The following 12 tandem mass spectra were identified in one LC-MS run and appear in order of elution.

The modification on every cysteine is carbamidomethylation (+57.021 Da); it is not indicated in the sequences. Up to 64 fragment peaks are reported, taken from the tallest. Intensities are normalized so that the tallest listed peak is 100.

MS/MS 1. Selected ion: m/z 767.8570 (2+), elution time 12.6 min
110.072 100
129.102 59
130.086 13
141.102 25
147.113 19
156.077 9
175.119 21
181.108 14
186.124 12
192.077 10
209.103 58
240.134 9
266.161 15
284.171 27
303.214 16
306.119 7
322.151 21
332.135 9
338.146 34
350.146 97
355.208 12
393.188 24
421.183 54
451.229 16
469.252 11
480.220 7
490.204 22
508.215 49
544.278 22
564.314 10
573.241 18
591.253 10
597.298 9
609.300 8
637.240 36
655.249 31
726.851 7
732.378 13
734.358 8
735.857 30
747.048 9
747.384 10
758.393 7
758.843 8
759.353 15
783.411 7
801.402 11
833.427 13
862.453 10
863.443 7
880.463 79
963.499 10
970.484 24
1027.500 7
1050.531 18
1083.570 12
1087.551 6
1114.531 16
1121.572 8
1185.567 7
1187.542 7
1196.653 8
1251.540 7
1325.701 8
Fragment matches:
110.07,Imm-H
129.10,y1-H2O
130.09,y1-NH3
147.11,y1
181.11,internal HA-CO
209.10,internal HA
266.16,y2-H2O
284.17,y2
322.15,a3
332.14,b3-H2O
350.15,b3
355.21,y3
393.19,a4
421.18,b4
469.25,y4
480.22,a5
490.20,b5-H2O
508.22,b5
591.25,b6-CH4SO
637.24,b6-H2O
655.25,b6
735.86,parent-CH4SO^2
783.41,y8
862.45,y9-H2O
863.44,y9-NH3
880.46,y9
963.50,y10-CH4SO
1027.50,y10
1050.53,y11-CH4SO
1114.53,y11
1121.57,y12-CH4SO
1185.57,y12
1187.54,b13-CH4SO
1251.54,b13
Interpretation: [Gln->pyro-Glu]-QTHASM[Oxidation]PGSGINAHK (near certain, 99%)
Modified residues: cyclisation to pyroglutamate on the N-terminus and oxidation on M6
Bond coverage: 9 of 14
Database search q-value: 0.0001
Protein match: Succinyl-diaminopimelate desuccinylase (COPRO5265_0246, B5Y767)
Taxon: Coprothermobacter proteolyticus
Residues the ladder does not order: Q1-H3, G8-I11

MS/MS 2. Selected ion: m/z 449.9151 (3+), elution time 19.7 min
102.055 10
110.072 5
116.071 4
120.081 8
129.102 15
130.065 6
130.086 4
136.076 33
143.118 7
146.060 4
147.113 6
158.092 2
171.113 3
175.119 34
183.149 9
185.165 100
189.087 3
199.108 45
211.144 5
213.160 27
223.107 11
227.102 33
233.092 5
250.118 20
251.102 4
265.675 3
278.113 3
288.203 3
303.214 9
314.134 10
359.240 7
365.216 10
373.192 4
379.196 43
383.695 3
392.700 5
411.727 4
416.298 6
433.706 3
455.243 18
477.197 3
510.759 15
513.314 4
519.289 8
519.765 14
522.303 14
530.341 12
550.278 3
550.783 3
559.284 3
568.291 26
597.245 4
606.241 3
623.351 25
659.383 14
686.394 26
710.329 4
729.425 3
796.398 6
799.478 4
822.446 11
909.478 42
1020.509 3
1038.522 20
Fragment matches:
102.06,Imm-E
136.08,Imm-Y
158.09,y1-NH3
175.12,y1
183.15,internal LP-CO
185.17,a2
199.11,internal PE-CO
211.14,internal LP
213.16,b2
223.11,internal SY-CO
227.10,internal PE
233.09,internal SY-H2O
251.10,internal SY
265.68,y4^2
303.21,y2
314.13,internal PES
379.20,y9^3
411.73,y6^2
416.30,y3
455.24,y7^2
477.20,internal PESY
510.76,y8-H2O^2
513.31,y4-NH3
519.77,y8^2
530.34,y4
559.28,y9-H2O^2
568.29,y9^2
606.24,internal PESYE
659.38,y5
822.45,y6
909.48,y7
1020.51,y8-H2O
1038.52,y8
Interpretation: VLPESYENLKR (near certain, 99%)
Modified residues: none
Bond coverage: 9 of 10
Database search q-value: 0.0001
Protein match: Aspartokinase (Cthe_1375, A3DF78)
Taxon: Acetivibrio thermocellus
Residues the ladder does not order: V1-L2

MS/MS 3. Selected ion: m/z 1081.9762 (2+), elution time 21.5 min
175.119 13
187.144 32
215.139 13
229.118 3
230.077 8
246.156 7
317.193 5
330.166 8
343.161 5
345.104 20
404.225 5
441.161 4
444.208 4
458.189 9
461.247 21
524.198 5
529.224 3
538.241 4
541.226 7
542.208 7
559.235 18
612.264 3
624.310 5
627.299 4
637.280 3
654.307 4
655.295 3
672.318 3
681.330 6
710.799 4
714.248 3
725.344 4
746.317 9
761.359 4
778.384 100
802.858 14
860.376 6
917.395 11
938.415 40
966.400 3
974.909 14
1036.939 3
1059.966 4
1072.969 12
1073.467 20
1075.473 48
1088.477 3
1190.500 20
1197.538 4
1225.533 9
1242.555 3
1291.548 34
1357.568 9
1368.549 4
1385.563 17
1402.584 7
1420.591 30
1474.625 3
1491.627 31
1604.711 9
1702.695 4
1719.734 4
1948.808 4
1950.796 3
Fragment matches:
175.12,y1
187.14,a2
215.14,b2
229.12,internal ID
230.08,internal DN
246.16,y2
317.19,y3
330.17,b3
343.16,internal IDN
345.10,internal DND
404.23,y4
444.21,b4
458.19,internal IDND
461.25,y5
538.24,y10^2
541.23,b5-H2O
542.21,b5-NH3
559.24,b5
624.31,y6
654.31,b6-H2O
655.30,b6-NH3
672.32,b6
681.33,y7
710.80,y13^2
725.34,b7-H2O
746.32,y14^2
761.36,y8-NH3
778.38,y8
802.86,y15^2
860.38,y16^2
917.40,y17^2
938.42,y9
966.40,y18-NH3^2
974.91,y18^2
1072.97,parent-H2O^2
1073.47,parent-NH3^2
1075.47,y10
1088.48,b10
1190.50,y11
1197.54,a11
1225.53,b11
1291.55,y12
1357.57,a12
1368.55,b12-NH3
1385.56,b12
1402.58,y13-H2O
1420.59,y13
1491.63,y14
1604.71,y15
1702.70,b15
1719.73,y16
1948.81,y18
Interpretation: TIDNDLAETDHCPGYGSAAR (near certain, 99%)
Modified residues: only the fixed ones
Bond coverage: 18 of 19
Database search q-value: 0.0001
Protein match: Pyrophosphate--fructose 6-phosphate 1-phosphotransferase (pfp, L7VQ55)
Taxon: Thermoclostridium stercorarium
Residues the ladder does not order: T1-I2

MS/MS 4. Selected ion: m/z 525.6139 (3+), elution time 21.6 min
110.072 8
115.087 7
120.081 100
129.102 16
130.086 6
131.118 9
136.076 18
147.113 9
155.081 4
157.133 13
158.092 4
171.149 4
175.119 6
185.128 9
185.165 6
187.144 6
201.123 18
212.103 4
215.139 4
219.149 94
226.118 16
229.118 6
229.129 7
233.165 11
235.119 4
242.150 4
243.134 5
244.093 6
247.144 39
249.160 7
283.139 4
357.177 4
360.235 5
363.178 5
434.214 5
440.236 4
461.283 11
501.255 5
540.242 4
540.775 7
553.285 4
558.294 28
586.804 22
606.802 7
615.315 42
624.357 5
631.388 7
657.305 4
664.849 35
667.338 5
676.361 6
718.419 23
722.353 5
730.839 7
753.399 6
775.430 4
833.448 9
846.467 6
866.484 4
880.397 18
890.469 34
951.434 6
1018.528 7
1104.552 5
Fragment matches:
120.08,Imm-F
129.10,y1-H2O
130.09,y1-NH3
147.11,y1
155.08,internal GP
187.14,internal LT-CO
212.10,internal GGP
215.14,internal LT
219.15,a2
226.12,internal PQ
247.14,b2
283.14,internal GPQ
360.24,y3
461.28,y4
501.26,y10-NH3^2
558.29,y11^2
586.80,y12^2
606.80,y13-NH3^2
615.32,y13^2
631.39,y6
664.85,y14^2
718.42,y7
833.45,y8
890.47,y9
1018.53,y10
Interpretation: FVVGGPQGDSGLTGRK (near certain, 99%)
Modified residues: none
Bond coverage: 12 of 15
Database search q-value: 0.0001
Protein match: S-adenosylmethionine synthase (metK2, L7VVE3)
Taxon: Thermoclostridium stercorarium
Residues the ladder does not order: F1-V2, G11-L12, G14-R15

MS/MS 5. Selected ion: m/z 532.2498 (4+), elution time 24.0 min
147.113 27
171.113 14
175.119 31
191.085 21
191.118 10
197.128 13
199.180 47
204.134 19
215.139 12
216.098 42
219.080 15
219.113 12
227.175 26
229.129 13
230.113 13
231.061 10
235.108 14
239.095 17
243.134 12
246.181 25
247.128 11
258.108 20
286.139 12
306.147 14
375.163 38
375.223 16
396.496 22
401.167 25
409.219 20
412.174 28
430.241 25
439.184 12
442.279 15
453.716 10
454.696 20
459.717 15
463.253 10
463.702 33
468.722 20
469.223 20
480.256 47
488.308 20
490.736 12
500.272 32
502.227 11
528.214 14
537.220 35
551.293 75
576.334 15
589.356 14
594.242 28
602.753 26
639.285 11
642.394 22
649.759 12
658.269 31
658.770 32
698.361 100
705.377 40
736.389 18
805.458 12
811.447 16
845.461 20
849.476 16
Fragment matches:
175.12,y1
229.13,y2-NH3
306.15,internal AAY
396.50,b10^3
409.22,y3
439.18,b11^3
454.70,b8-H2O^2
463.70,b8^2
480.26,y4
502.23,b4
528.21,b9-H2O^2
537.22,b9^2
551.29,y5
594.24,b10^2
639.29,b5
649.76,b11-NH3^2
658.27,b11^2
658.77,b11^2 M+1
698.36,y6
811.45,y7
Interpretation: TREDHADTM[Oxidation]NQLFAAYAR (near certain, 99%)
Modified residues: oxidation on M9
Bond coverage: 11 of 17
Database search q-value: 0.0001
Residues the ladder does not order: T1-D4, A6-T8, Y16-A17

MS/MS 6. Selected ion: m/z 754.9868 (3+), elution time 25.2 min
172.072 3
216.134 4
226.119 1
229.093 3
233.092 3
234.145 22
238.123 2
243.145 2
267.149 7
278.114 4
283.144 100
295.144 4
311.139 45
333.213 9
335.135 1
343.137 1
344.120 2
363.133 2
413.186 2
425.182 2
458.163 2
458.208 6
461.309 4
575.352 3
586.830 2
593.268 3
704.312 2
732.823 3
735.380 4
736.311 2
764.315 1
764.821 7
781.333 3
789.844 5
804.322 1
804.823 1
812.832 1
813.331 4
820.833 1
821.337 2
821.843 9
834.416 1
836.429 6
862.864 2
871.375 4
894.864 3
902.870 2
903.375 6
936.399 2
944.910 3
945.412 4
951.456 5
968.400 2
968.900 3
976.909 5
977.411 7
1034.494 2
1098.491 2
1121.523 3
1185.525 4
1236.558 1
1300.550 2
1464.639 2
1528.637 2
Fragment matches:
172.07,internal NG
216.13,y2-H2O
229.09,internal NGG
234.15,y2
243.15,internal NK
267.15,internal FF-CO
278.11,internal YN
283.14,a2
295.14,internal FF
311.14,b2
333.21,y3
335.14,internal YNG
343.14,internal NGGN
344.12,internal GGND
425.18,internal FYN
458.21,b3
461.31,y4
575.35,y5
593.27,y10^2
704.31,y13-CH4SO^2
732.82,y14-CH4SO^2
735.38,y6
736.31,y13^2
764.82,y14^2
789.84,y15-CH4SO^2
812.83,y15-H2O^2
813.33,y15-NH3^2
821.84,y15^2
836.43,y7
871.38,y16-CH4SO^2
894.86,y16-NH3^2
903.38,y16^2
944.91,y17-CH4SO^2
945.41,y17-CH4SO^2 M+1
951.46,y8
968.40,y17-NH3^2
968.90,y17-NH3^2 M+1
976.91,y17^2
977.41,y17^2 M+1
1034.49,y9-CH4SO
1098.49,y9
1121.52,y10-CH4SO
1185.53,y10
1236.56,y11-CH4SO
1300.55,y11
1464.64,y14-CH4SO
1528.64,y14
Interpretation: YFFYNGGNDSM[Oxidation]DTCNKVSK (near certain, 99%)
Modified residues: oxidation on M11
Bond coverage: 15 of 18
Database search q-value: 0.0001
Residues the ladder does not order: Y1-F2, G7-N8, S18-K19

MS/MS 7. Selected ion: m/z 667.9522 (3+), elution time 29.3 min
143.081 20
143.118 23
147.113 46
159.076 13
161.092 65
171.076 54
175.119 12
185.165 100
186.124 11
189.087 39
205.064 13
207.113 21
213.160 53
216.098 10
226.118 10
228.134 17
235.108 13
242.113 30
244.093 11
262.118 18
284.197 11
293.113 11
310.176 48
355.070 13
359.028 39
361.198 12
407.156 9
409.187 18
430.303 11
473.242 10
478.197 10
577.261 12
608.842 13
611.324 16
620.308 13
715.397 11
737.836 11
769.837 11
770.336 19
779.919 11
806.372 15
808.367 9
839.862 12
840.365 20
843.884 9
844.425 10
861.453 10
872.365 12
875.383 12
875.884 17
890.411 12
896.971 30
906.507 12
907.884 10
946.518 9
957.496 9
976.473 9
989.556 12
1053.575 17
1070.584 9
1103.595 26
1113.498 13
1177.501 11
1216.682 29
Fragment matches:
147.11,y1
161.09,a2
171.08,b2-H2O
189.09,b2
216.10,internal SAG
242.11,b3-H2O
310.18,y2
473.24,y3
620.31,y4
737.84,y12-CH4SO^2
769.84,y12^2
770.34,y12^2 M+1
806.37,y6
1113.50,y9-CH4SO
1177.50,y9
Interpretation: TSAGM[Oxidation]FDVSHM[Oxidation]GEFYYK (near certain, 99%)
Modified residues: oxidation on M5 and oxidation on M11
Bond coverage: 8 of 16
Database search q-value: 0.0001
Protein match: Aminomethyltransferase (gcvT, B5Y9D5)
Taxon: Coprothermobacter proteolyticus
Residues the ladder does not order: T1-S2, A3-M5, F6-V8, S9-M11, G12-E13

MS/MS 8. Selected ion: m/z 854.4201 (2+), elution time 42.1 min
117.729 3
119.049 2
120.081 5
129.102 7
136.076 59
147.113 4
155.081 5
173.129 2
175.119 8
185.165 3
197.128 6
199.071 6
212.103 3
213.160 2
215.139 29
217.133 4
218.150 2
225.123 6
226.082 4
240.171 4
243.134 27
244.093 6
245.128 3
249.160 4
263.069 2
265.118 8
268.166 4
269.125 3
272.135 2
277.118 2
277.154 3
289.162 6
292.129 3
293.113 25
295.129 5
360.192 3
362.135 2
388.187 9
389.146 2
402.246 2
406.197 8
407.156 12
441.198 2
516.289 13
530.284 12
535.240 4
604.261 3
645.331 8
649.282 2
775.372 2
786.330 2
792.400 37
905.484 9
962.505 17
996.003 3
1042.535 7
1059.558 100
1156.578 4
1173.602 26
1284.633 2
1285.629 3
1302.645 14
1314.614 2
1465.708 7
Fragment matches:
120.08,Imm-F
136.08,Imm-Y
155.08,internal PG
175.12,y1
212.10,internal NP
215.14,a2
225.12,b2-H2O
226.08,internal EN-H2O
243.13,b2
244.09,internal EN
249.16,internal LY-CO
265.12,internal YE-CO
268.17,internal PGI
269.13,internal NPG
272.14,y2-NH3
277.12,internal FE
277.15,internal LY
289.16,y2
293.11,internal YE
388.19,b3-H2O
389.15,internal YEN-H2O
402.25,y3
406.20,b3
407.16,internal YEN
516.29,y4
530.28,y9^2
535.24,b4
645.33,y5
649.28,b5
775.37,y6-NH3
786.33,b7-NH3
792.40,y6
905.48,y7
962.51,y8
1042.54,y9-NH3
1059.56,y9
1156.58,y10-NH3
1173.60,y10
1284.63,y11-H2O
1285.63,y11-NH3
1302.65,y11
1465.71,y12
Interpretation: ELYENPGIFENINR (near certain, 99%)
Modified residues: none
Bond coverage: 12 of 13
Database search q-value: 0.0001
Protein match: Glutamate-1-semialdehyde 2,1-aminomutase (hemL, A3DIF3)
Taxon: Acetivibrio thermocellus
Residues the ladder does not order: E1-L2

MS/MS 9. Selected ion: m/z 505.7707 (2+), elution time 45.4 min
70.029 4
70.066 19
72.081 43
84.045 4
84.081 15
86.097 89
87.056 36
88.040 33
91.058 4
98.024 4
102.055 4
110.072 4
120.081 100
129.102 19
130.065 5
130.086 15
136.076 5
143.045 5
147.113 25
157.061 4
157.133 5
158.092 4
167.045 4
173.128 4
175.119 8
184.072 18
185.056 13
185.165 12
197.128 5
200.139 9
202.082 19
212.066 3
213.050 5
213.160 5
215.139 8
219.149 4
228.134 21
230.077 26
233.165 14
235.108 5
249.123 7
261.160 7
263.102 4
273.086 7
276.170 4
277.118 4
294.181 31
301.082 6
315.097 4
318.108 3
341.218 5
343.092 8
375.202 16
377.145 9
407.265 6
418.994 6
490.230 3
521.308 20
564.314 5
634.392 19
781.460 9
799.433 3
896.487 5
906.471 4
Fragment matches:
84.08,Imm-K-NH3
86.10,Imm-L/I
87.06,a1
88.04,Imm-D
120.08,Imm-F
129.10,y1-H2O
130.09,y1-NH3
147.11,y1
200.14,internal IN-CO
202.08,a2
212.07,b2-H2O
213.05,b2-NH3
228.13,internal IN
230.08,b2
235.11,internal DF-CO
261.16,y4^2
263.10,internal DF
276.17,y2-H2O
294.18,y2
341.22,internal INI
375.20,internal FIN
377.15,b3
407.27,y3
490.23,b4
521.31,y4
634.39,y5
781.46,y6
896.49,y7
Interpretation: NDFINIFK (near certain, 99%)
Modified residues: none
Bond coverage: 7 of 7
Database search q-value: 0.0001
Protein match: Forkhead-associated protein (Cthe_1334, A3DF37)
Taxon: Acetivibrio thermocellus
Residues the ladder does not order: none

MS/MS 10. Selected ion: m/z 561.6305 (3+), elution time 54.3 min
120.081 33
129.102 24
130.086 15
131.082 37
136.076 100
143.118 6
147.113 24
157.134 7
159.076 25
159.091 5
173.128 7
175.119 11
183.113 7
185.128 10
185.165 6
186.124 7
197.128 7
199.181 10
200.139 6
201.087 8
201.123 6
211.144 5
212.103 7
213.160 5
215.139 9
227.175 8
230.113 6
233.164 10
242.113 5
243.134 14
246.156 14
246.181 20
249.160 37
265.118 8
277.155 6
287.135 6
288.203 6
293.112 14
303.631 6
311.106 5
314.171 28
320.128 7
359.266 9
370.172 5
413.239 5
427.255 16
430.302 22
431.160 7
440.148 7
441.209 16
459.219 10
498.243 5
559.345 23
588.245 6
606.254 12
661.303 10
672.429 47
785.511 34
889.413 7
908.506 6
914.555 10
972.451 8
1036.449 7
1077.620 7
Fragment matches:
129.10,y1-H2O
130.09,y1-NH3
131.08,a2
136.08,Imm-Y
147.11,y1
157.13,internal AL-CO
159.08,b2
185.13,internal AL
185.17,internal LV-CO
199.18,internal IL-CO
201.09,internal EA
212.10,internal QT-H2O
213.16,internal LV
215.14,internal EI-CO
227.18,internal IL
230.11,internal QT
243.13,internal EI
246.18,y2
265.12,internal YE-CO
287.14,b3
293.11,internal YE
311.11,internal M[Oxidation]Y
314.17,internal LEA
320.13,internal TAM[Oxidation]
359.27,y3
370.17,b4-H2O
413.24,internal EALV
427.26,internal ILEA
430.30,y4
440.15,internal M[Oxidation]YE
441.21,b5-H2O
459.22,b5
559.35,y5
588.25,b6-H2O
606.25,b6
672.43,y6
785.51,y7
914.56,y8
1077.62,y9
Interpretation: SAQTAM[Oxidation]YEILEALVK (near certain, 99%)
Modified residues: oxidation on M6
Bond coverage: 12 of 14
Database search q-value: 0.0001
Protein match: Isoleucine--tRNA ligase (ileS, A3DDJ3)
Taxon: Acetivibrio thermocellus
Residues the ladder does not order: S1-A2, T4-A5

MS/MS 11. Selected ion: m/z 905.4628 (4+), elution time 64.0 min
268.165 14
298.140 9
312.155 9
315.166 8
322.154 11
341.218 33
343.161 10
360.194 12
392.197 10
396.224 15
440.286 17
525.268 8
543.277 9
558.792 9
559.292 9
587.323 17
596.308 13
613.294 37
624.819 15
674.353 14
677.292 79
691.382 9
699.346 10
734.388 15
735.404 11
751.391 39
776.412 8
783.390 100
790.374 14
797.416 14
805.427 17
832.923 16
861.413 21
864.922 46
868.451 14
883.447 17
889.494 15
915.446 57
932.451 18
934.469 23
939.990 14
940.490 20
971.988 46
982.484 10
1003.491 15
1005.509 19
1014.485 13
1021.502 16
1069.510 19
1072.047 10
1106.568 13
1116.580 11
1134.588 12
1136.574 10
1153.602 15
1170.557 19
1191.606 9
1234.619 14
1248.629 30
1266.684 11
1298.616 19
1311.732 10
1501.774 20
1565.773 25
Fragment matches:
268.17,internal PAV
315.17,internal SLGG
322.15,y2
341.22,b3
343.16,internal GGVE
360.19,internal LVM[Oxidation]
396.22,internal PAVQ
440.29,b4
587.32,b5
613.29,y5-CH4SO
677.29,y5
699.35,y12^2
734.39,b6
751.39,y14-CH4SO^2
783.39,y14^2
790.37,y6
797.42,y7-CH4SO
805.43,b7
832.92,y15-CH4SO^2
861.41,y7
864.92,y15^2
868.45,y8-CH4SO
883.45,y16-CH4SO^2
915.45,y16^2
932.45,y8
934.47,b8
939.99,y17-CH4SO^2
940.49,y17-CH4SO^2 M+1
971.99,y17^2
1003.49,b9-H2O
1005.51,y9-CH4SO
1021.50,b9
1069.51,y9
1072.05,y19^2
1116.58,b10-H2O
1134.59,b10
1136.57,y20^2
1170.56,y10
1191.61,b11
1234.62,y23-NH3^2
1248.63,b12
1298.62,y11
1501.77,y14-CH4SO
1565.77,y14
Interpretation: VQLVM[Oxidation]FAESLGGVESLITYPAVQTHAAIPEEM[Oxidation]R (near certain, 99%)
Modified residues: oxidation on M5 and oxidation on M32
Bond coverage: 25 of 32
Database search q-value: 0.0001
Protein match: Cys/Met metabolism pyridoxal-phosphate-dependent protein (Cthe_2799, A3DJ69)
Taxon: Acetivibrio thermocellus
Residues the ladder does not order: V1-L3, S15-L16, P20-A21, P29-E31, M32-R33

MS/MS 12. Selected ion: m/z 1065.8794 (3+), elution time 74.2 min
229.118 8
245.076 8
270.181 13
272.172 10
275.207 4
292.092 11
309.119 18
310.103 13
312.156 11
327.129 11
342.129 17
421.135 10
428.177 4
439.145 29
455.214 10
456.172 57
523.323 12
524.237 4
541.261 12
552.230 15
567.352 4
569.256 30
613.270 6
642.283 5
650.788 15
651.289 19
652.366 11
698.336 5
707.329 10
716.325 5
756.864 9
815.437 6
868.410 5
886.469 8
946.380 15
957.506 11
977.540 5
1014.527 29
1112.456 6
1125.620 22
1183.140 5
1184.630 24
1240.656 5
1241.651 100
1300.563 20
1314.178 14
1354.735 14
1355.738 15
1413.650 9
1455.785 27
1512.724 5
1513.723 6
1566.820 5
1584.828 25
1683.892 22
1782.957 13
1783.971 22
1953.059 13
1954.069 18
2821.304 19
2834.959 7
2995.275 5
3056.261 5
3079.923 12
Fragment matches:
229.12,internal VE
245.08,internal DE
270.18,internal GIV
275.21,y2
309.12,b3-H2O
310.10,b3-NH3
327.13,b3
342.13,internal PDE
428.18,a4
439.15,b4-NH3
455.21,internal PDEI
456.17,b4
523.32,y4
541.26,a5
552.23,b5-NH3
567.35,internal PSIGIV
569.26,b5
652.37,y5
716.33,b6
815.44,y6
886.47,y7
946.38,b8
957.51,y8
1014.53,y9
1112.46,b10-H2O
1125.62,y22^2
1183.14,y23^2
1184.63,y11
1240.66,y24^2
1241.65,y12
1300.56,b12
1314.18,y25^2
1354.74,y13
1355.74,y13 M+1
1413.65,b13
1455.79,y14
1512.72,b14
1513.72,b14 M+1
1566.82,y15-H2O
1584.83,y15
1683.89,y16
1782.96,y17
1783.97,y17 M+1
1953.06,y19
1954.07,y19 M+1
Interpretation: NPDEIFDDPSIGIVVETIGGIGAAYEFTKK (near certain, 99%)
Modified residues: none
Bond coverage: 22 of 29
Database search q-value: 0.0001
Protein match: Homoserine dehydrogenase (Cthe_1376, A3DF79)
Taxon: Acetivibrio thermocellus
Residues the ladder does not order: N1-D3, P9-I11, G20-I21, F27-T28

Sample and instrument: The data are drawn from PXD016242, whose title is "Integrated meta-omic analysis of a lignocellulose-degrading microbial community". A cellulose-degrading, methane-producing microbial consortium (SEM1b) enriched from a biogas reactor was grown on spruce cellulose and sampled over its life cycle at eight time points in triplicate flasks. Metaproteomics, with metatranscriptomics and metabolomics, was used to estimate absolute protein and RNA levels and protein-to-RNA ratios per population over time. Sample details: organism: SEM1b microbial consortium (Ruminiclostridium thermocellum, Coprothermobacter proteolyticus, Methanothermobacter thermautotrophicus and others); material: cells from culture; medium: spruce cellulose medium; time: 23 h. Protein cleavage by trypsin. These are HCD spectra acquired on Q Exactive.